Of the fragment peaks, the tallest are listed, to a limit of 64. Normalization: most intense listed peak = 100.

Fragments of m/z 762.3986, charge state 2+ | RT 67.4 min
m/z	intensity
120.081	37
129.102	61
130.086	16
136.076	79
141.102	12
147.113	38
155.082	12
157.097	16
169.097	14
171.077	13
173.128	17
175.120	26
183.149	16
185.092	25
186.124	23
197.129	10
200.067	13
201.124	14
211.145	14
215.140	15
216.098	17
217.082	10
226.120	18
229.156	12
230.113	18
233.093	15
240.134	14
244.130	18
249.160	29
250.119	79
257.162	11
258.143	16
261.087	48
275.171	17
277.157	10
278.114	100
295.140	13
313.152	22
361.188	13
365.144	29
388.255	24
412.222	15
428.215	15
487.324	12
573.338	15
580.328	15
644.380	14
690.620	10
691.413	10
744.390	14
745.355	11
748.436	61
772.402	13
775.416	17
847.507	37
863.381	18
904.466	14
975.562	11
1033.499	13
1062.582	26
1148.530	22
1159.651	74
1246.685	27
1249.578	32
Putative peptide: NYSPSQVGGFVLQK (99%)
Elemental formula: C69H106N18O21; Theoretical neutral mass: 1522.7780 Da; Error: +3.1 ppm; Intensity explained: 62%; Backbone bonds with an ion: 10 of 13; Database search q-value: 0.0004; Neutral mass: 1522.783 Da
Assignments: b2 (278.11); a2 (250.12); imm Y (136.08); y11 (1159.65); y7 (748.44); y1-H2O (129.10); b2-NH3 (261.09); y1 (147.11); imm F (120.08); y8 (847.51); b3 (365.14); y12 (1246.69); internal SP (185.09); y3 (388.26); internal PSQ (313.15); y2 (275.17); internal SQ (216.10); internal VG (157.10); y2-NH3 (258.14); y1-NH3 (130.09); internal PSQV (412.22); y11++ (580.33); internal PSQ-H2O (295.14); internal VGGF (361.19); y4 (487.32); y2-H2O (257.16); y9 (975.56); y6 (691.41)

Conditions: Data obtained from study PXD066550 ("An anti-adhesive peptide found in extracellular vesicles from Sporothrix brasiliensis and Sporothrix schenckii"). Sample source (organism): Sporothrix sp. Extracellular vesicles were isolated from two sporotrichosis agents, Sporothrix brasiliensis and Sporothrix schenckii, grown on solid medium, and their protein cargo was characterised by label-free proteomics to find shared and species-specific components. Three biological replicates per species were run, mostly in technical duplicate. Protein digestion was performed with trypsin. Mass spectrometer Orbitrap Exploris 480, fragmentation HCD.